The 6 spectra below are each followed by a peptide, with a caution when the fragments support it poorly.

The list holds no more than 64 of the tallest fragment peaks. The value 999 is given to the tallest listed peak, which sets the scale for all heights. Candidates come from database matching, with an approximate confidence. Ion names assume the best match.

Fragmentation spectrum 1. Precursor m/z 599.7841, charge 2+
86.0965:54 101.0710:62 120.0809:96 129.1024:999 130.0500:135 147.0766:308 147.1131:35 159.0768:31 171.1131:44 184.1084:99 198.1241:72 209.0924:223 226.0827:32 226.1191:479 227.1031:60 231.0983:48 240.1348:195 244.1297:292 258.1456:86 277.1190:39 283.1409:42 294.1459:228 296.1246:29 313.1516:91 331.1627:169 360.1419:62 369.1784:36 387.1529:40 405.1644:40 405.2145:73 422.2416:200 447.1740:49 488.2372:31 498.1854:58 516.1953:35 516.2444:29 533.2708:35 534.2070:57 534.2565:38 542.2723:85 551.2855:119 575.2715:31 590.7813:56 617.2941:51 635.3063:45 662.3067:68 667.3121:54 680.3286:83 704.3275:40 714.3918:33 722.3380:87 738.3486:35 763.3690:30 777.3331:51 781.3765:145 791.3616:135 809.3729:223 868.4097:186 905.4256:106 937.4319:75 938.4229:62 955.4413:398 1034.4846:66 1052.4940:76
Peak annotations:
129.1024 → y1-H2O
147.1131 → y1
277.1190 → y2-NH3
294.1459 → y2
387.1529 → b4-H2O
405.1644 → b4
405.2145 → y3-NH3
422.2416 → y3
533.2708 → y4-H2O
534.2565 → y4-NH3
551.2855 → y4
590.7813 → prec-H2O++
777.3331 → b7
905.4256 → b8
Match: TSSEDKEKM[Oxidation]K
Reliability: 99%
PTMs: oxidation on M9; Calculated mass: 1197.5547 Da; Explained intensity: 29%; Residues the ladder does not order: T1-E4, D5-K6

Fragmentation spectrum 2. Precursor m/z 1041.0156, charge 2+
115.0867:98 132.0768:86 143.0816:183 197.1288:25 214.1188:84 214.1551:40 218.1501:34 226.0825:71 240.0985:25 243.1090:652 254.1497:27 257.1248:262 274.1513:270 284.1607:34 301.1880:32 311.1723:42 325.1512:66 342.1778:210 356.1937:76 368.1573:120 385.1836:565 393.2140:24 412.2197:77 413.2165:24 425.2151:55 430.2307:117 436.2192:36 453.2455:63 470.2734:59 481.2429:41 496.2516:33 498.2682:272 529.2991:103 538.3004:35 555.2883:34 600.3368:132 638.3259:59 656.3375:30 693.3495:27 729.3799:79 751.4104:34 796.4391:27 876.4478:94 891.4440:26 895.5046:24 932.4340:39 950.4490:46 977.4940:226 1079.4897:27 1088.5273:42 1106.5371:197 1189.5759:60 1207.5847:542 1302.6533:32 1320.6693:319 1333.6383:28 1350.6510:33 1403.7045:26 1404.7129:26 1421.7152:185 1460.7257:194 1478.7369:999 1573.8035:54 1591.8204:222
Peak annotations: -
Match: unassigned

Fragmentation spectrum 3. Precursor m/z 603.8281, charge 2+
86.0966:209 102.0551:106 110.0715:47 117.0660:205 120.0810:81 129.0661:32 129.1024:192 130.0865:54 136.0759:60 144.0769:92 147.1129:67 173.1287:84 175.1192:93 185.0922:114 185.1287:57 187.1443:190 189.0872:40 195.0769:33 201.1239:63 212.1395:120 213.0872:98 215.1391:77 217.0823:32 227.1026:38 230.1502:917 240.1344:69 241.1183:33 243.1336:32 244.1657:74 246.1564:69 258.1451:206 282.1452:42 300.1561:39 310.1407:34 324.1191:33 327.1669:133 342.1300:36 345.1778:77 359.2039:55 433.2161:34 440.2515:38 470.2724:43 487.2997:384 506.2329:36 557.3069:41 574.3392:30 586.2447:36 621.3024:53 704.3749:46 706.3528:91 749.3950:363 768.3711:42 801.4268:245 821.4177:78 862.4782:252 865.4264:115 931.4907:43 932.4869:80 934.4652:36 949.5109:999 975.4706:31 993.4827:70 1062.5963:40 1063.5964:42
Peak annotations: -
Match: no reliable match

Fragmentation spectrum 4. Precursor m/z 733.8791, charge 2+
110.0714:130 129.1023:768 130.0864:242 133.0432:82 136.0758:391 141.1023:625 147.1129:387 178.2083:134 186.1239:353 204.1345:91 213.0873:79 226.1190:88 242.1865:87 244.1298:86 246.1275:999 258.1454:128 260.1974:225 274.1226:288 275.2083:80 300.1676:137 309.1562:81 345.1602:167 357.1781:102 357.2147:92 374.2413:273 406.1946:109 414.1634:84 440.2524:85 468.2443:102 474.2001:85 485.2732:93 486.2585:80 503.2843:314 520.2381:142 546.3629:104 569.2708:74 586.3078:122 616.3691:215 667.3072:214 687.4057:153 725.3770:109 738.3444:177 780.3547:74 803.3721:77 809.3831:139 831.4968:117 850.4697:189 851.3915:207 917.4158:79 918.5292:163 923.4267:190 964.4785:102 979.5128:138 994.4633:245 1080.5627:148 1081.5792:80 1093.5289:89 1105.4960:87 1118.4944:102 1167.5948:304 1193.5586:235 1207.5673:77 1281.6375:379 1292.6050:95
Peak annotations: -
Match: no peptide assigned

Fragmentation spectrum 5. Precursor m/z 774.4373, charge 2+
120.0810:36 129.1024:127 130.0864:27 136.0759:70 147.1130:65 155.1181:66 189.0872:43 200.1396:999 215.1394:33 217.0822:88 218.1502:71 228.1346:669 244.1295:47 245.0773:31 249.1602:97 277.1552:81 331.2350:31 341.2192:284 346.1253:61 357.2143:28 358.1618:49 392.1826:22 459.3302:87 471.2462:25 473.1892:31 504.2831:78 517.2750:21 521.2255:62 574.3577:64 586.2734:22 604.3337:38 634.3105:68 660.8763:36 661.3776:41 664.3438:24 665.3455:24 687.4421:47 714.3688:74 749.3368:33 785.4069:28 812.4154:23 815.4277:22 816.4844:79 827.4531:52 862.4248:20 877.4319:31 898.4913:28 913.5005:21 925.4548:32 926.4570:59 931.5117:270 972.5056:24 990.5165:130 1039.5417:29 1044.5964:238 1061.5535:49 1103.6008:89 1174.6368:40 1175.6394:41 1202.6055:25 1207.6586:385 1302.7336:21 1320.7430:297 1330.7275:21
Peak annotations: -
Match: no confident match

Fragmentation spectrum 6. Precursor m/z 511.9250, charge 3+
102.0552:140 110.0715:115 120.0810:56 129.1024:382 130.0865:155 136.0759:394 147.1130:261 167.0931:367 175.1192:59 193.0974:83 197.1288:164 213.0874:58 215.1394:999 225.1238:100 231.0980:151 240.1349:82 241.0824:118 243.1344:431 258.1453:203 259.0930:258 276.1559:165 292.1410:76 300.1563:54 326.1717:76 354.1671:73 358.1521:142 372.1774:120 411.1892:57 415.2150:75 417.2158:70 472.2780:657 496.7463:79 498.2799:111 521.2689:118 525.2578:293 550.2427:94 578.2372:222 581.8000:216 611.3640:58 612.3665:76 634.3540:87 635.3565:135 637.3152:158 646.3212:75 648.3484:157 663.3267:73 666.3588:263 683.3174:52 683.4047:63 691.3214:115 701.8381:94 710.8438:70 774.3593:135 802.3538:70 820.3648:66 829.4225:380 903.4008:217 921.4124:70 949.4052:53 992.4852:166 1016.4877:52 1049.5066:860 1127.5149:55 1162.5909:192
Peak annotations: -
Match: no confident match

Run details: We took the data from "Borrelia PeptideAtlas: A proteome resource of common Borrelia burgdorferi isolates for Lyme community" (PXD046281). In terms of species, the sample is from Borreliella burgdorferi.